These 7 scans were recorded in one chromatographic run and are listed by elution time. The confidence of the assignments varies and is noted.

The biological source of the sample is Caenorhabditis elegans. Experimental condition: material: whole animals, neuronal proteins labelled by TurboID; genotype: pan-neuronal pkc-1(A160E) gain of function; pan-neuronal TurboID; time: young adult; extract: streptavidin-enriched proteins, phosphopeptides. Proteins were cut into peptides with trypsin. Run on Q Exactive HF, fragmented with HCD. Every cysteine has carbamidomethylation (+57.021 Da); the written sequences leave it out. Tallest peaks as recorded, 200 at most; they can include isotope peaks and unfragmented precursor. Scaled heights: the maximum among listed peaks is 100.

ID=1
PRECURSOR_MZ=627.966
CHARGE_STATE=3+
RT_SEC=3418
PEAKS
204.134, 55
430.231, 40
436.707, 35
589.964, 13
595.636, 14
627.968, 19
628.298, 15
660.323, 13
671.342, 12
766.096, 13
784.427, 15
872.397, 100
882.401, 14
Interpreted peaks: -
Proposed sequence: unidentified

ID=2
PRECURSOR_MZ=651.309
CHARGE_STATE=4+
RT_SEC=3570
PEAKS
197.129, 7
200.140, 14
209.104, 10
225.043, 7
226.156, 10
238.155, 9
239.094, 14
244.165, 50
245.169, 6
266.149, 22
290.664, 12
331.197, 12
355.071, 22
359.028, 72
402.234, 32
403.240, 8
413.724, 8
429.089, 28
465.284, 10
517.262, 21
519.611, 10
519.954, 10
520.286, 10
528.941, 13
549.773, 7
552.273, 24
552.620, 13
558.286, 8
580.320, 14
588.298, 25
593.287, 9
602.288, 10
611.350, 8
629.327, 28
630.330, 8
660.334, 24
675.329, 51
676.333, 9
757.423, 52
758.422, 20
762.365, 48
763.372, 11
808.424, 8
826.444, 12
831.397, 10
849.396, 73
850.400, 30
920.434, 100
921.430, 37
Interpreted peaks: -
Proposed sequence: unknown

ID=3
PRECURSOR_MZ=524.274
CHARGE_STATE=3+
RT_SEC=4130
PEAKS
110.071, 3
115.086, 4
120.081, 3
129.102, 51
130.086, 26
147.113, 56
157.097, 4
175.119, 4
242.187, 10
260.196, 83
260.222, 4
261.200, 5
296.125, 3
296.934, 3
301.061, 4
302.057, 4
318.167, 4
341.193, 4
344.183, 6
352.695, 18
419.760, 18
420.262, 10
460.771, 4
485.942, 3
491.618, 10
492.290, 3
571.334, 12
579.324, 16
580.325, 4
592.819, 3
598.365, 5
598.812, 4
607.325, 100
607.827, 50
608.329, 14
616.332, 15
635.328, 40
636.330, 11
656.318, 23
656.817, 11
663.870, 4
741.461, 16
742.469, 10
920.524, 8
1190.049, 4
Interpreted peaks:
ion	m/z
y1 +K	147.113
y2 +I	260.196
y6	741.461
y7²⁺ +P	419.760
b3 +SPR	341.193
b11²⁺	656.318
y1-H2O	129.102
y1-NH3	130.086
y2-H2O	242.187
b6-H3PO4	635.328
b6-H3PO4²⁺	318.167
b11-H3PO4²⁺	607.325
b12-H3PO4²⁺	663.870
a2	157.097
precursor-H3PO4³⁺	491.618
internal-PPLRD	579.324
y2+i	261.200
y7²⁺+i	420.262
internal-PPLRD+i	580.325
b11-H3PO4²⁺+i	607.827
b11-H3PO4²⁺+2i	608.329
b6-H3PO4+i	636.330
b11²⁺+i	656.817
y6+i	742.469
Proposed sequence: SPRPQS[+79.9663]PPLRDIK [95%]
Backbone bonds with an ion: 5 of 12; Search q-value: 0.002; From protein: Transcription factor sma-9 (sma-9, Q7JM44)

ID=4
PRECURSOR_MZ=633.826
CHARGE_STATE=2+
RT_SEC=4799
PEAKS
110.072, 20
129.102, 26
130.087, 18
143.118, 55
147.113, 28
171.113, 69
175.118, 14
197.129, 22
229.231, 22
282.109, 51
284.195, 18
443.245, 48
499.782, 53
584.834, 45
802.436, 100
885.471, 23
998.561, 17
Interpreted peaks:
ion	m/z
y1 +R	175.118
y7	802.436
b2 +AV	171.113
b3 +I	284.195
y8-H3PO4	885.471
y8-H3PO4²⁺	443.245
y9-H3PO4	998.561
y9-H3PO4²⁺	499.782
a2	143.118
precursor-H3PO4²⁺	584.834
Proposed sequence: AVIT[+79.9663]PTSTLQR [90%]
Backbone bonds with an ion: 4 of 10; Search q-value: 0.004; From protein: Tensin homolog (tns-1, H2L045)

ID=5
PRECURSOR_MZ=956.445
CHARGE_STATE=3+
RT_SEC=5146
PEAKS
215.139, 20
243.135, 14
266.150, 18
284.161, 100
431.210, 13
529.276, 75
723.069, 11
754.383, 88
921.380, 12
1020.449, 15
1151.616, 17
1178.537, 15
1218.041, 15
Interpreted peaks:
ion	m/z
y4	529.276
y6 +PQ	754.383
y7 +S[+79.9663]	921.380
y8 +V	1020.449
y10-H3PO4	1151.616
y20-H2O²⁺	1218.041
b3-H2O	284.161
internal-TL	215.139
internal-LE	243.135
Proposed sequence: ISTLEEEQEEDTTITKVS[+79.9663]PQPQER [60%]

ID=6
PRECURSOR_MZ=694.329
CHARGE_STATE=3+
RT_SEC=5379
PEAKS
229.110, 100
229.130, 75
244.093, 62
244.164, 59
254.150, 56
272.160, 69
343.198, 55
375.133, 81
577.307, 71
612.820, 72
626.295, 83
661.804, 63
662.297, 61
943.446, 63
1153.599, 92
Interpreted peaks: -
Proposed sequence: no confident match

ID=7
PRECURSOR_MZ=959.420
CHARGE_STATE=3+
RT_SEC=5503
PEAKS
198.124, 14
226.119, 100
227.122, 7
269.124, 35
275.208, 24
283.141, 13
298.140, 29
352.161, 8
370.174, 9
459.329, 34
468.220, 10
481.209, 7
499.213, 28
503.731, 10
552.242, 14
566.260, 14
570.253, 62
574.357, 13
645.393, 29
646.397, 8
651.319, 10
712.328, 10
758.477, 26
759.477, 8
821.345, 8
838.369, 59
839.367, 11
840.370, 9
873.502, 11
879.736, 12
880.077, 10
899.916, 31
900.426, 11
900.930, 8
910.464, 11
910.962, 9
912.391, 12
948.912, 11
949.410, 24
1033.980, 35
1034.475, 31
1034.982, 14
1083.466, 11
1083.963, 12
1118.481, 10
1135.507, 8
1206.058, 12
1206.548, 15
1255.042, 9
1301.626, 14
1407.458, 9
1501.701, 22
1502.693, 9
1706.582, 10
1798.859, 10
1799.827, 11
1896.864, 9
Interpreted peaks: -
Proposed sequence: no reliable match